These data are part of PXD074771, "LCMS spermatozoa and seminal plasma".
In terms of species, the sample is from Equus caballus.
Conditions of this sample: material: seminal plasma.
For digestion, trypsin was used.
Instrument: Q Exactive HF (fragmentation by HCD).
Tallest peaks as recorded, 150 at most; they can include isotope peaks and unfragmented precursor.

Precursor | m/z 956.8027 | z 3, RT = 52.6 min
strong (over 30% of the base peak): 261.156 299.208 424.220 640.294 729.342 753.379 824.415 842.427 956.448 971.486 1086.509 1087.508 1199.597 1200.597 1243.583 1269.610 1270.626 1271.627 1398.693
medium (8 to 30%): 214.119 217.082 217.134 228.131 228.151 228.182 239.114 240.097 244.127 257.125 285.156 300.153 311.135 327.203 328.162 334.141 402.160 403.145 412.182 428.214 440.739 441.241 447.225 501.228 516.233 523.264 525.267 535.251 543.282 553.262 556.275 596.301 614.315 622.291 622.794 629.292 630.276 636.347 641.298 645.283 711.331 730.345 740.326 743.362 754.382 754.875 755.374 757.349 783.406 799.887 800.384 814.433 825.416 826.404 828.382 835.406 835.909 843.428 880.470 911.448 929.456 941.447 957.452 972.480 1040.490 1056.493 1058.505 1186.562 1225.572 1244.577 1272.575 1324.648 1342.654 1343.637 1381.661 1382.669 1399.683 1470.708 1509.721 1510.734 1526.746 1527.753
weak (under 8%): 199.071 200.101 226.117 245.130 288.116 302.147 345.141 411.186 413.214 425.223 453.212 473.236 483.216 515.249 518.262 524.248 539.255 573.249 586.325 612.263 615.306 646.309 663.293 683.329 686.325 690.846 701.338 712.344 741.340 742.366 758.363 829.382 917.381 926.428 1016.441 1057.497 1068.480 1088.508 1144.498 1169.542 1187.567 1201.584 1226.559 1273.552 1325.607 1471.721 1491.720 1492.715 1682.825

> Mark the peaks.
  199.07 int SE-H2O
  200.10 int QA
  214.12 b3
  217.08 int SE
  244.13 y2-NH3
  257.13 int QQ
  261.16 y2
  285.16 int QGV
  299.21 a4
  300.15 int ADI
  327.20 b4
  328.16 int QQA
  334.14 int DFA
  345.14 int SEQ
  402.16 int SEQG
  403.15 int SEAD
  413.21 int QGVQ
  424.22 y3
  425.22 y3 M+1
  428.21 int QALD
  447.23 int ALDF
  525.27 b6-H2O
  535.25 y4-H2O
  543.28 b6
  553.26 y4
  596.30 b7-H2O
  614.32 b7
  640.29 y5
  641.30 y5 M+1
  690.85 y12-H2O(2+)
  711.33 b8-H2O
  729.34 b8
  730.35 b8 M+1
  753.38 y6
  754.38 y6 M+1
  754.88 y13-H2O(2+)
  755.37 y13-H2O(2+) M+1
  814.43 a9
  824.42 y7
  825.42 y7 M+1
  842.43 b9
  843.43 b9 M+1
  911.45 b10-H2O
  929.46 b10
  971.49 y8
  1040.49 b11-H2O
  1058.51 b11
  1086.51 y9
  1087.51 y9 M+1
  1088.51 y9 M+2
  1169.54 b12-NH3
  1186.56 b12
  1187.57 b12 M+1
  1199.60 y10
  1200.60 y10 M+1
  1225.57 b13-H2O
  1226.56 b13-NH3
  1243.58 b13
  1244.58 b13 M+1
  1270.63 y11
  1271.63 y11 M+1
  1324.65 b14-H2O
  1342.65 b14
  1381.66 y12-NH3
  1382.67 y12-NH3 M+1
  1398.69 y12
  1470.71 b15
  1471.72 b15 M+1
  1509.72 y13-NH3
  1510.73 y13-NH3 M+1
  1526.75 y13
  1527.75 y13 M+1

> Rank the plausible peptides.
VGGISEADISEQGVQQALDFALSEYNK
Assignment confidence: confident

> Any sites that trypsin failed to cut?
Zero.